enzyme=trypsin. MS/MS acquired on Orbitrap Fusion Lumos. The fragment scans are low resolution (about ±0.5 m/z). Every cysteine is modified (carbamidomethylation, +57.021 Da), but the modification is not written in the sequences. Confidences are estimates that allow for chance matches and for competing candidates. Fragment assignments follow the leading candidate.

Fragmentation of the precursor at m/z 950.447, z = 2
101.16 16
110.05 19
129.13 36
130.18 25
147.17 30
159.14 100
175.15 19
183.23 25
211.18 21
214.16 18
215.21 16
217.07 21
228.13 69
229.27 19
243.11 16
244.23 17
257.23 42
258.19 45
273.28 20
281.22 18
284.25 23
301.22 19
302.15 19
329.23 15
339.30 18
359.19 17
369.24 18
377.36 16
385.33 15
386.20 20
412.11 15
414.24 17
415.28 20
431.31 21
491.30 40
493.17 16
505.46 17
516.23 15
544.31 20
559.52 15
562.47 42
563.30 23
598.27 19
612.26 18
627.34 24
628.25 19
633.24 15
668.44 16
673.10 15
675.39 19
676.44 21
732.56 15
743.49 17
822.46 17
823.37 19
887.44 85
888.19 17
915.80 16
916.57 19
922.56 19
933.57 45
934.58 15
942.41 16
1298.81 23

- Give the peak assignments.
  129.13 -> y1-H2O | 147.17 -> y1 | 159.14 -> immonium W | 211.18 -> b2-NH3 | 228.13 -> b2 | 257.23 -> y2-H2O | 258.19 -> y2-NH3 | 386.20 -> a3 or y3-H2O | 414.24 -> b3 | 491.30 -> y4 | 562.47 -> y5 | 612.26 -> b5-NH3 | 675.39 -> y6 | 743.49 -> b6 | 822.46 -> y7 | 887.44 -> a8

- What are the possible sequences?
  {"LNWNTNATYM(ox)IASEQK": "99%"}

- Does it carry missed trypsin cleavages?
  No.

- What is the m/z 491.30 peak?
  The signal at m/z 491.30 corresponds to y4, namely the last 4 residues (SEQK), charge 1+.

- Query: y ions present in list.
  y1, y4, y5, y6 and y7.